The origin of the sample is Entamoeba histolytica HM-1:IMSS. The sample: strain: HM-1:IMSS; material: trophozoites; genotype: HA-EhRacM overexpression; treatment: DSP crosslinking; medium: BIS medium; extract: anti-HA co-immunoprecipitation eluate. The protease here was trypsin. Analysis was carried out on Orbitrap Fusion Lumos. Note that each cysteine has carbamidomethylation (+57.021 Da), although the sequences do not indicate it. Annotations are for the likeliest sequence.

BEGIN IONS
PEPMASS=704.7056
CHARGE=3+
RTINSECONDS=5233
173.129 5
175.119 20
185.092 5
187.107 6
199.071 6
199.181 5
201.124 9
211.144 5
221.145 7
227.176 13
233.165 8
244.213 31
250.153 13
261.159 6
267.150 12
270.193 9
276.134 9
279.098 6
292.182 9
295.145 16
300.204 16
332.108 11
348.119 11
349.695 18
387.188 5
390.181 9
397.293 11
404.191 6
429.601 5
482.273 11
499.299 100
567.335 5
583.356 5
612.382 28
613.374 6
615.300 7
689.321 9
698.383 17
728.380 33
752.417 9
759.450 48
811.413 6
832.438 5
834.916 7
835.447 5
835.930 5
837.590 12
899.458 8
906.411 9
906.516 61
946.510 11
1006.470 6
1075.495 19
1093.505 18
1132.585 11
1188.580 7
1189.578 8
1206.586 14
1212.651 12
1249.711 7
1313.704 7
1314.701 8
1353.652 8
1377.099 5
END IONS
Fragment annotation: y1 +R 175.119 | y4 +PLN 499.299 | y4^2+ 250.153 | y5 +I 612.382 | y6 +F 759.450 | y7 +F 906.516 | b3 +KEE 387.188 | b5 +DL 615.300 | b6 +I 728.380 | b8 +YD 1006.470 | b9 +S 1093.505 | b10 +I 1206.586 | b11 +F 1353.652 | y4-NH3 482.273 | b3-H2O^2+ 185.092 | b9-H2O 1075.495 | b10-H2O 1188.580 | int. SI-CO 173.129 | int. LI-CO 199.181 | int. SI 201.124 | int. IP 211.144 | int. LI 227.176 | int. IF-CO 233.165 | int. IF 261.159 | int. FF-CO 267.150 | int. YD 279.098 | int. FF 295.145 | b10-H2O iso1 1189.578
Sequence: KEEDLIYDSIFFIPLNR (99%)
Modifications: none; Elemental formula: C99H150N22O29; Calculated mass: 2111.0939 Da; Precursor mass error: +0.5 ppm; Share of listed intensity explained: 60%; Bonds covered: 10 of 16; Organism: Entamoeba histolytica; Measured neutral mass: 2111.095 Da; Residues the ladder does not order: K1-E3, D4-L5, Y7-D8, P14-N16